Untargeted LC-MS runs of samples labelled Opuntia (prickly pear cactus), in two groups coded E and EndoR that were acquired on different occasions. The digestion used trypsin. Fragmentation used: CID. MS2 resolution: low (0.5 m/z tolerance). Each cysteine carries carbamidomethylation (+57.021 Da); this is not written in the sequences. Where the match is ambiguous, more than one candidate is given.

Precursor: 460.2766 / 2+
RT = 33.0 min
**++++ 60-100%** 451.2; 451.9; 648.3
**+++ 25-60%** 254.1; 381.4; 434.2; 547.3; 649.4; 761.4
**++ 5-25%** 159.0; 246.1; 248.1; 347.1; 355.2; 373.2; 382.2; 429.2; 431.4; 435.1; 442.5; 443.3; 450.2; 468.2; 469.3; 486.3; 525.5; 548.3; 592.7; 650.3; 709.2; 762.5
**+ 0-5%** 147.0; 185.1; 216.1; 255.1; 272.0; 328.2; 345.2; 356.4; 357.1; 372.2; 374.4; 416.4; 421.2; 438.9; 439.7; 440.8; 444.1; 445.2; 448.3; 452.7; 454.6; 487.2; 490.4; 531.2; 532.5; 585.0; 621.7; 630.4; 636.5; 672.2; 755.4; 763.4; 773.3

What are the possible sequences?
GTITLSVTK [near certain]

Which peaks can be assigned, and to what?
  451.2 precursor-H2O++
  648.3 y6+
  381.4 y7++
  434.2 y4+
  761.4 y7+
  254.1 b3-H2O+
  547.3 y5+
  649.4 y6+ isotope
  373.2 b4+
  762.5 y7+ isotope
  468.2 b5-H2O+
  486.3 b5+
  435.1 y4+ isotope
  159.0 b2+
  248.1 y2+
  548.3 y5+ isotope
  347.1 y3+
  355.2 b4-H2O+
  469.3 b5-H2O+ isotope
  755.4 b8-H2O+
  773.3 b8+
  147.0 y1+
  487.2 b5+ isotope
  345.2 a4+
  374.4 b4+ isotope